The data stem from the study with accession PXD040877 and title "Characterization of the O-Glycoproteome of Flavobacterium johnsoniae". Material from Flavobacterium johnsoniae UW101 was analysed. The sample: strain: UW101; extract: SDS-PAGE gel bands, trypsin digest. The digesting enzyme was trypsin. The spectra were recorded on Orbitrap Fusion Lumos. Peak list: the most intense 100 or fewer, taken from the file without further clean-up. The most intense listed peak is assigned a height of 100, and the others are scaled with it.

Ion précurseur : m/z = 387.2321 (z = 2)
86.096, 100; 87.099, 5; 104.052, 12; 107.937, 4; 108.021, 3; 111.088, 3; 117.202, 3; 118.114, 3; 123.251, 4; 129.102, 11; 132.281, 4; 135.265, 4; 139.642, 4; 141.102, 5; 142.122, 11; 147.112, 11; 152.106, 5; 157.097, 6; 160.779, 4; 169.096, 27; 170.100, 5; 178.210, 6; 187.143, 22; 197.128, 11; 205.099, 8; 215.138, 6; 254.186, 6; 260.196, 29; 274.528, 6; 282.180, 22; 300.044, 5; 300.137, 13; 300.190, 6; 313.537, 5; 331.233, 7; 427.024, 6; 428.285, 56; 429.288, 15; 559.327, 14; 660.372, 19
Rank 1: ITMPALK - 0.99
Formula: C35H64N8O9S; Mass error: -2.6 ppm; Backbone bonds with an ion: 6 of 6; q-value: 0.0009; Protein match: Saccharopine dehydrogenase [NAD(+), L-lysine-forming] (Fjoh_4787, A5FAH7); Protein positions: 173-179; Observed mass: 772.450 Da; Stretches of unproven order: none
Marked peaks:
86.096  imm(L/I)
87.099  imm(L/I) M+1
104.052  imm(M)
129.102  y1-H2O+
141.102  internal PA-CO
147.112  y1+
169.096  internal PA
170.100  internal PA M+1
187.143  a2+
197.128  b2-H2O+
215.138  b2+
260.196  y2+
282.180  internal PAL
300.137  internal MPA
331.233  y3+
428.285  y4+
429.288  y4+ M+1
559.327  y5+
660.372  y6+